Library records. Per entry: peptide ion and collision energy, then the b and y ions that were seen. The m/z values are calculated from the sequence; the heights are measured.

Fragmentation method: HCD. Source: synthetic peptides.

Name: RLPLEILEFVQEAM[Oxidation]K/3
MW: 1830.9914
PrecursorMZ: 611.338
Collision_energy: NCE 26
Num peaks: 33
147.113 86 y1
270.192 29 b2
294.148 85 y2
305.190 40 b5^2
311.647 38 y5^2
361.181 90 y6^2
361.732 184 b6^2
365.185 107 y3
418.274 232 b7^2
434.715 145 y7^2
480.329 48 b4
482.795 333 b8^2
494.228 218 y4
499.237 20 y8^2
555.779 62 y9^2
556.329 153 b9^2
605.863 64 b10^2
609.372 617 b5
612.321 9 y10^2
622.286 533 y5
669.893 19 b11^2
721.355 456 y6
722.456 999 b6
734.414 36 b12^2
769.932 19 b13^2
835.540 338 b7
843.450 5 b14^2
868.423 576 y7
964.583 556 b8
997.466 459 y8
1110.550 93 y9
1111.651 200 b9
1210.719 62 b10

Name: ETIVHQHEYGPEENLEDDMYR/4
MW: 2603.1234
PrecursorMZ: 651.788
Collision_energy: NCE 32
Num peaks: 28
175.119 145 y1
231.098 45 b2
338.182 168 y2
344.182 66 b3
350.142 12 y5^2
443.250 26 b4
469.223 376 y3
471.205 13 y7^2
487.738 34 b8^2
569.270 31 b9^2
580.309 41 b5
584.250 364 y4
597.781 149 b10^2
646.307 63 b11^2
699.277 999 y5
708.367 54 b6
710.828 360 b12^2
775.350 339 b13^2
815.838 28 y13^2
828.319 797 y6
832.371 448 b14^2
845.426 67 b7
888.913 44 b15^2
941.403 108 y7
974.469 100 b8
1055.446 45 y8
1137.532 127 b9
1194.554 118 b10

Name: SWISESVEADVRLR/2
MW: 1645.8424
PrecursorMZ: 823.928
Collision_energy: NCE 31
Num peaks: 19
175.119 331 y1
274.119 999 b2
288.203 120 y2
387.203 166 b3
474.235 98 b4
479.277 43 y8^2
522.793 325 y9^2
543.373 810 y4
630.831 136 y11^2
658.399 45 y5
687.373 308 y12^2
729.437 232 y6
780.412 105 y13^2
858.479 43 y7
957.548 38 y8
1044.580 175 y9
1173.622 48 y10
1260.654 304 y11
1373.738 37 y12

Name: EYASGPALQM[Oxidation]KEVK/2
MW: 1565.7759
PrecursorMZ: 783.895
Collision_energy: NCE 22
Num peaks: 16
147.113 111 y1
246.181 504 y2
293.113 125 b2
364.150 135 b3
558.808 157 y10^2
602.324 517 y11^2
637.842 999 y12^2
710.842 143 b13^2
719.374 253 y13^2
778.413 145 y6
891.497 100 y7
1059.587 564 y9
1116.608 423 y10
1203.640 226 y11
1321.609 141 b12
1420.678 155 b13

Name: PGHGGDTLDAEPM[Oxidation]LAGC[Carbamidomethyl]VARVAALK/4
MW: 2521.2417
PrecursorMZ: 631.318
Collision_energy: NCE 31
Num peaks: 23
147.113 422 y1
155.081 95 b2
260.197 140 y2
292.140 64 b3
311.633 91 b7^2
331.234 71 y3
368.175 54 b8^2
425.688 763 b9^2
461.207 135 b10^2
491.607 999 y14^3
521.210 158 b6
522.803 193 y10^2
525.728 76 b11^2
558.321 273 y11^2
614.863 411 y12^2
688.381 156 y13^2
735.342 175 b8
736.907 783 y14^2
850.369 298 b9
921.406 234 b10
1044.598 129 y10
1050.449 250 b11
1115.635 134 y11

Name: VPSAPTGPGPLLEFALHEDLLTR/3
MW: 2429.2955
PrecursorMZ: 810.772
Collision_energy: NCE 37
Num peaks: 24
175.119 788 y1
197.128 816 b2
276.167 220 y2
284.160 700 b3
389.251 175 y3
442.235 844 y7^2
502.335 591 y4
617.362 539 y5
728.893 229 y12^2
746.404 799 y6
764.394 250 b9
833.962 567 y14^2
862.473 597 y15^2
883.463 925 y7
910.999 736 y16^2
939.510 523 y17^2
990.033 480 y18^2
996.547 766 y8
1038.560 490 y19^2
1067.584 441 y9
1214.653 999 y10
1343.695 767 y11
1456.779 246 y12
1666.916 264 y14

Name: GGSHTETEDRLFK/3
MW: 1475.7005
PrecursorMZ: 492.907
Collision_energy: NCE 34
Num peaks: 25
115.050 134 b2
147.113 900 y1
202.082 99 b3
204.136 181 y3^2
282.187 255 y4^2
294.181 193 y2
339.141 302 b4
339.700 727 y5^2
440.189 306 b5
454.745 292 y7^2
519.267 170 y8^2
535.729 999 b10^2
563.366 84 y4
569.231 222 b6
569.791 866 y9^2
592.271 618 b11^2
638.320 418 y10^2
665.805 519 b12^2
678.393 272 y5
681.836 159 y11^2
799.322 110 b8
807.436 165 y6
908.484 278 y7
914.349 72 b9
1138.574 145 y9

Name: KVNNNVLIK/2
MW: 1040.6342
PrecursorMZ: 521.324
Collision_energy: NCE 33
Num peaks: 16
147.113 999 y1
228.171 41 b2
260.197 254 y2
335.188 42 b6^2
342.214 21 b3
373.281 115 y3
448.272 23 b8^2
472.349 44 y4
570.299 129 b5
586.392 47 y5
669.368 362 b6
700.435 89 y6
782.452 331 b7
814.478 476 y7
895.536 645 b8
913.547 403 y8

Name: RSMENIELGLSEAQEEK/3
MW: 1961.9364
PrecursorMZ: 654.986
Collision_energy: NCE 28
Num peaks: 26
147.113 111 y1
276.155 36 y2
366.179 92 b6^2
405.198 99 y3
410.688 32 y7^2
430.700 192 b7^2
467.230 45 y8^2
487.242 39 b8^2
504.223 99 b4
515.753 157 b9^2
533.257 112 y4
552.283 31 y10^2
572.295 29 b10^2
604.294 288 y5
618.266 469 b5
731.350 457 b6
733.336 297 y6
820.368 805 y7
860.393 999 b7
860.409 999 y15^2
933.452 222 y8
973.477 180 b8
990.474 716 y9
1030.499 589 b9
1103.558 250 y10
1143.583 75 b10

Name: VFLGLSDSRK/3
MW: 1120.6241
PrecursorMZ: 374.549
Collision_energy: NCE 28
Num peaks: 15
147.113 88 y1
195.627 54 y3^2
247.144 226 b2
296.656 119 y5^2
353.198 235 y6^2
381.709 648 y7^2
390.246 323 y3
417.250 23 b4
438.251 752 y8^2
505.273 157 y4
511.785 337 y9^2
592.305 761 y5
705.389 174 y6
762.410 999 y7
875.495 25 y8

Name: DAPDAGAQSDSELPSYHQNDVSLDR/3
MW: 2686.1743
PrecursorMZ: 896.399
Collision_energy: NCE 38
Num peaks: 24
175.119 814 y1
187.071 222 b2
284.124 790 b3
290.146 78 y2
399.151 126 b4
403.230 117 y3
470.188 161 b5
490.262 422 y4
527.210 154 b6
542.263 253 y9^2
589.330 880 y5
598.247 111 b7
623.794 75 y10^2
667.310 63 y11^2
704.357 230 y6
715.837 494 y12^2
772.379 132 y13^2
818.400 502 y7
946.459 565 y8
1083.518 446 y9
1246.581 138 y10
1333.613 190 y11
1430.666 999 y12
1543.750 84 y13

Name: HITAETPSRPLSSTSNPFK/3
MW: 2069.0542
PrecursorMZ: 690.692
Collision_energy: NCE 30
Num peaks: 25
147.113 98 y1
251.150 516 b2
294.181 27 y2
327.166 18 b6^2
352.198 38 b3
391.234 202 y3
423.235 15 b4
497.259 40 b9^2
505.277 25 y4
552.278 39 b5
653.325 36 b6
709.375 62 y13^2
759.899 105 y14^2
780.389 17 y7
783.400 56 b15^2
824.420 48 y15^2
837.410 20 b8
840.421 158 b16^2
859.939 124 y16^2
867.421 20 y8
888.947 46 b17^2
910.463 999 y17^2
962.482 27 b18^2
967.005 208 y18^2
1077.557 37 y10

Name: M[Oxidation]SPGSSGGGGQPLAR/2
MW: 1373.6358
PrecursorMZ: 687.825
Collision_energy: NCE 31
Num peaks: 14
175.119 41 y1
235.075 129 b2
246.156 39 y2
456.293 111 y4
570.791 999 y13^2
614.307 39 y14^2
641.373 24 y6
698.394 30 y7
755.416 75 y8
812.437 151 y9
899.469 162 y10
986.501 74 y11
1043.523 66 y12
1140.576 208 y13

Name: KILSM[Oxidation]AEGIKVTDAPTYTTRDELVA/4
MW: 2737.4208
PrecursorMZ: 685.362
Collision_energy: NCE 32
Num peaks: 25
189.123 451 y2
242.186 148 b2
302.207 37 y3
355.270 117 b3
544.313 35 b10^2
593.847 238 b11^2
644.371 125 b12^2
660.375 49 b6
701.884 308 b13^2
702.378 256 y6
717.371 63 y20^3
731.724 48 b20^3
737.403 386 b14^2
770.067 136 b21^3
789.417 118 b7
803.426 100 y7
813.081 999 b22^3
836.453 96 b16^2
846.439 89 b8
850.776 713 b23^3
904.473 167 y8
959.523 364 b9
1067.537 71 y9
1219.118 77 b22^2
1275.660 48 b23^2